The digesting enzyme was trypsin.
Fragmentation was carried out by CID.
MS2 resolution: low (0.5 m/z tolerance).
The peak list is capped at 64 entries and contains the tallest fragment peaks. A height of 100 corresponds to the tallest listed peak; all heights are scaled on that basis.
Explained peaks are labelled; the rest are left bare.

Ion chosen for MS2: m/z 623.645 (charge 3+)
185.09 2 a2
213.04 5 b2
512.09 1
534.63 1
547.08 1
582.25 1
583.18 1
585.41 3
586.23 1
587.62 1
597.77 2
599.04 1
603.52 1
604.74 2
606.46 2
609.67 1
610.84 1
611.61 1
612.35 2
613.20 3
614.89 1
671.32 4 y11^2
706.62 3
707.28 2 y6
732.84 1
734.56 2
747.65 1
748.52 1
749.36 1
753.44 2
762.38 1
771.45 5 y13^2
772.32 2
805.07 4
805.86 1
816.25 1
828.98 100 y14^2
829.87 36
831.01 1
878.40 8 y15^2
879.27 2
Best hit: LVDEAFQDLMTEVCKK (near certain, 99%)
Molecular formula: C81H133N19O27S2 | Calculated monoisotopic mass: 1867.9060 Da | Cleavages seen: 5 of 15 | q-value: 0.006 | Observed mass: 1867.913 Da | Stretches of unproven order: E4-A5, F6-M10, T11-K16